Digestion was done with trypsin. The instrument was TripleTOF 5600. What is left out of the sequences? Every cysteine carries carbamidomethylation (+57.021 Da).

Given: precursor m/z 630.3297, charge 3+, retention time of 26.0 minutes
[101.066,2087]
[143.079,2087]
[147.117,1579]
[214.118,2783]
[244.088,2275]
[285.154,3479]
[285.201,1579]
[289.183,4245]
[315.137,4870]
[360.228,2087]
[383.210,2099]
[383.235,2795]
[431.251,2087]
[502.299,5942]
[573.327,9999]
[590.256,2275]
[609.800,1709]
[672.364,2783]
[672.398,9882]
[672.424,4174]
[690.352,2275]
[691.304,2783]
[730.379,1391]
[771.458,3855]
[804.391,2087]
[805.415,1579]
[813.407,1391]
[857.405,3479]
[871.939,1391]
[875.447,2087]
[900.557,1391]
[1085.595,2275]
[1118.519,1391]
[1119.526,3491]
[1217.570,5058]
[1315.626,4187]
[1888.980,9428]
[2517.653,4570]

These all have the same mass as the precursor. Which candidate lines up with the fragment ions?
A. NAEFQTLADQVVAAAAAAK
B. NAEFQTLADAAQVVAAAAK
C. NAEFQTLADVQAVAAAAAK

A, NAEFQTLADQVVAAAAAAK. Matches among the b and y ions: 12 for A, 6 for B and 9 for C.

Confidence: 99%
Peak annotations: 289.183 -> y3; 360.228 -> y4; 502.299 -> y6; 573.327 -> y7; 672.398 -> y8; 771.458 -> y9; 1085.595 -> y12; 590.256 -> b5; 691.304 -> b6; 804.391 -> b7; 1118.519 -> b10; 1217.570 -> b11; 101.066 -> y2-NH3++; 857.405 -> b8-H2O; 1888.980 -> precursor; 214.118 -> int(AAA); 285.154 -> int(AAAA)